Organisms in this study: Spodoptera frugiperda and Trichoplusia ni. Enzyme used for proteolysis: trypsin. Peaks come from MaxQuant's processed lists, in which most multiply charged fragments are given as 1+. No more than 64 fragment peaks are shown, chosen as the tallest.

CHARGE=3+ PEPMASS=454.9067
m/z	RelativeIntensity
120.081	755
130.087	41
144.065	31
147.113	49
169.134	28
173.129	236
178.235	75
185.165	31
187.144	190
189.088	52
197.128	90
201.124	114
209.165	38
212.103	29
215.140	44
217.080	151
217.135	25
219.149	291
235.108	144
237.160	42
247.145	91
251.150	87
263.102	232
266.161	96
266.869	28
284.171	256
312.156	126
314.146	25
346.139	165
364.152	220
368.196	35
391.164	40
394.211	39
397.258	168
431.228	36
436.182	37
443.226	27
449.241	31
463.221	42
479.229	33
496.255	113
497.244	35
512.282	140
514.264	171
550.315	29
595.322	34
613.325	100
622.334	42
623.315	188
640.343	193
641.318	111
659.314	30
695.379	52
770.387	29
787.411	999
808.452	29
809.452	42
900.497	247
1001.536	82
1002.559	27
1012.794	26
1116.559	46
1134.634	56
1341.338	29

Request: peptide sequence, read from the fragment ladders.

For precursor m/z 454.9067 and charge 3+: neutral mass 1361.698 Da.

The y ladder begins at 19.018 (water plus a proton) and is read from the C-terminus:
y1 147.113: +128.095 = K
y2 284.171: +137.058 = H
y3 397.258: +113.087 = L/I
y4 512.282: +115.024 = D
y5 640.343: +128.061 = Q
y6 787.411: +147.068 = F
y7 900.497: +113.086 = L/I
y8 1001.536: +101.039 = T
y9 1116.559: +115.023 = D
Step from the last y ion to MH+: 246.15 = maybe F + V; order not shown

b fragments, read from the N-terminus, starting with one proton (1.007):
b2 247.145: +246.138 = maybe F + V; order not shown
b4 463.221: +216.076 = maybe D + T, or E + S; order not shown

These singly charged ions give only part of the sequence: <246.138>DTLFQDLHK. Leu and Ile weigh the same, so both are written L.

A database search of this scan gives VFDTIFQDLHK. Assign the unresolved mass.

246.138 Da is VF, whose residues add up to 246.137.
Its calculated mass is 1361.698 Da, and the precursor gives 1361.698.

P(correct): 0.99
Assigned peaks: 787.411 [y6]; 120.081 [F immonium]; 219.149 [a2]; 284.171 [y2]; 900.497 [y7]; 263.102 [int(FD)]; 364.152 [int(FDT)]; 640.343 [y5]; 187.144 [int(TI-CO)]; 623.315 [y5-NH3]; 397.258 [y3]; 346.139 [int(FDT-H2O)]; 217.080 [int(DT)]; 235.108 [int(FD-CO)]; 512.282 [y4]; 312.156 [y5-NH3^2]; 266.161 [y2-H2O]; 247.145 [b2]; 197.128 [int(TI-H2O)]; 251.150 [int(LH)]; 1001.536 [y8]; 189.088 [int(DT-CO)]; 147.113 [y1]; 1116.559 [y9]; 215.140 [int(TI)]; 463.221 [b4]; 622.334 [y5-H2O]; 130.087 [y1-NH3]; 391.164 [int(FQD)]; 394.211 [y6^2]; 770.387 [y6-NH3]